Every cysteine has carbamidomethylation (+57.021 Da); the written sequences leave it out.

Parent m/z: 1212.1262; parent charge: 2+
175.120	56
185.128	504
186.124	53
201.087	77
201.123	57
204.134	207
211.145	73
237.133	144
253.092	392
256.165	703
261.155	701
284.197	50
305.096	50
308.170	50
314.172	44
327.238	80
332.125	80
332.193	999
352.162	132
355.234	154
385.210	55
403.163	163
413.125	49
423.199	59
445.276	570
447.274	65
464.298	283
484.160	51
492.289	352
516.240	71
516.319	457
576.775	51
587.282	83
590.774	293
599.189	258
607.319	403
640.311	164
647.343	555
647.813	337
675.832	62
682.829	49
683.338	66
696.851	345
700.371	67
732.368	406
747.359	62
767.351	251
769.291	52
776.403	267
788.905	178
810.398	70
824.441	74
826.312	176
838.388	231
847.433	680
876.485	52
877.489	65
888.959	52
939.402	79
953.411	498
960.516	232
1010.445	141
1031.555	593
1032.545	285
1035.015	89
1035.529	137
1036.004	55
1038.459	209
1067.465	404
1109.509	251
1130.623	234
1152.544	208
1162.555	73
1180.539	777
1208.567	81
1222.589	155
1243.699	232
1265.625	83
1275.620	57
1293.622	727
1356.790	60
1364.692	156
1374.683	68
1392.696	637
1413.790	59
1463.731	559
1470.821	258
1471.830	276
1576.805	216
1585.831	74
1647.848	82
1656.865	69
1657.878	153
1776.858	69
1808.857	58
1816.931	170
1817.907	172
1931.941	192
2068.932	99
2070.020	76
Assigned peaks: b2 at 185.128, y2-H2O at 186.124, internal AE at 201.087, y2 at 204.134, internal VH at 237.133, internal HD at 253.092, b3 at 256.165, y3 at 261.155, internal LAV at 284.197, internal AVH at 308.170, internal IAE at 314.172, a4 at 327.238, internal AEM at 332.125, y4 at 332.193, internal VHD at 352.162, b4 at 355.234, internal AIAE at 385.210, internal AEMA at 403.163, internal HDC at 413.125, internal AVHD at 423.199, y5 at 445.276, a5 at 464.298, internal HDCA at 484.160, b5 at 492.289, y6 at 516.319, b12++ at 590.774, b6 at 607.319, b14++ at 696.851, b15++ at 732.368, b7 at 767.351, y8 at 776.403, b16++ at 788.905, b8 at 838.388, y9 at 847.433, b18++ at 888.959, b9 at 953.411, y10 at 960.516, b10 at 1010.445, y11 at 1031.555, y21++ at 1035.015, b11 at 1067.465, y12 at 1130.623, a12 at 1152.544, b12 at 1180.539, y13 at 1243.699, a13 at 1265.625, b13-H2O at 1275.620, b13 at 1293.622, y14 at 1356.790, a14 at 1364.692, b14-H2O at 1374.683, b14 at 1392.696, b15 at 1463.731, y16 at 1470.821, y16 isotope at 1471.830, b16 at 1576.805, b17 at 1647.848, y19 at 1816.931, y20 at 1931.941
Best candidate: ALAVHDCADGGLLVAIAEMALAGGK, uncertain; else ALAVHDCADGGLIVAIAEMALAGGK, uncertain
Neutral mass: 2422.238 Da

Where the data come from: Origin (species): Hyphomicrobium sp. MC8b. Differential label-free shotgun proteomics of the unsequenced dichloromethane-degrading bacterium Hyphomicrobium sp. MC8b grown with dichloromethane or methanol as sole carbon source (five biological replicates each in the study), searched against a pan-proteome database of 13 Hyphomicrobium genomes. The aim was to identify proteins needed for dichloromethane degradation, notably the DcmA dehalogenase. Experimental condition: strain: MC8b; material: cells; medium: mineral minimal medium; time: exponential phase; genome: PRJEB40967. The protein sample was treated with trypsin for digestion. Measured on Q Exactive HF.